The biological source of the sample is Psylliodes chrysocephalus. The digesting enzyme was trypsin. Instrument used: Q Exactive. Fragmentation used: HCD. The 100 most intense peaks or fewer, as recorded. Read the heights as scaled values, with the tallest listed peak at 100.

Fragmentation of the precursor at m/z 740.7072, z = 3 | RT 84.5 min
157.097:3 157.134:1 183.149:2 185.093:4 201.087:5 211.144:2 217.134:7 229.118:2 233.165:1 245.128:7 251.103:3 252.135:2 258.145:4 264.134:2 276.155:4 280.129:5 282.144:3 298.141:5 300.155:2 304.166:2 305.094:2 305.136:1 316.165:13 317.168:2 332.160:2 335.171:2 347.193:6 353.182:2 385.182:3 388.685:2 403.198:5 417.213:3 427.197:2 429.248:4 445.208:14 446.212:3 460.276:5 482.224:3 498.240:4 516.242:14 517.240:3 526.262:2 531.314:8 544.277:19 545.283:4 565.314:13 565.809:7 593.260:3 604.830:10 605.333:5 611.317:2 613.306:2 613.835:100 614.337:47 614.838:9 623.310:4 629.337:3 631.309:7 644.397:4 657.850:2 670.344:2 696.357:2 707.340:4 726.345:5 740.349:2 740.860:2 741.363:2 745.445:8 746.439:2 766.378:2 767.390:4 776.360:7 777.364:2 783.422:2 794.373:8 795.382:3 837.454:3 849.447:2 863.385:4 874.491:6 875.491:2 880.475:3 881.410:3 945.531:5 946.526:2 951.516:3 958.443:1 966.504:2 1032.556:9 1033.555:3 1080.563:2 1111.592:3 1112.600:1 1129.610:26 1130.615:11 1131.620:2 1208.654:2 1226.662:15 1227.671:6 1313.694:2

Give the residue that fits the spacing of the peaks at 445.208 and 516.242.
The separation is 71.034, consistent with alanine (A) at residue mass 71.037.

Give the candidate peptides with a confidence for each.
- (ac)-ASPFALDYSPPSAETLALAEK (0.99)

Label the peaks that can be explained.
mz,ion
276.155,y2
347.193,y3
460.276,y4
531.314,y5
644.397,y6
745.445,y7
874.491,y8
945.531,y9
1032.556,y10
1129.610,y11
565.314,y11++
1226.662,y12
613.835,y12++
1313.694,y13
201.087,b2
298.141,b3
445.208,b4
516.242,b5
629.337,b6
258.145,y2-H2O
1111.592,y11-H2O
1208.654,y12-H2O
604.830,y12-H2O++
280.129,b3-H2O
427.197,b4-H2O
498.240,b5-H2O
611.317,b6-H2O
726.345,b7-H2O
417.213,a4
157.097,int SP-CO
185.093,int SP
217.134,int PF-CO
229.118,int LD
245.128,int PF
251.103,int YS
264.134,int SPP-H2O
282.144,int SPP
300.155,int ALD
316.165,int PFA
332.160,int SPF
353.182,int PPSA
403.198,int SPFA
429.248,int PFAL
482.224,int PPSAE
544.277,int PFALD
707.340,int PFALDY
317.168,int PFA M+1
446.212,b4 M+1
545.283,int PFALD M+1
605.333,y12-H2O++ M+1
614.337,y12++ M+1
614.838,y12++ M+2
875.491,y8 M+1
946.526,y9 M+1
1033.555,y10 M+1
1112.600,y11-H2O M+1
1130.615,y11 M+1
1131.620,y11 M+2
1227.671,y12 M+1

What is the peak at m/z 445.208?
At m/z 445.208: b4, corresponding to the first 4 residues (ASPF), charge 1+.

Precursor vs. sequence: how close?
m/z calculated: 740.7072. Resulting error: 0.0 ppm.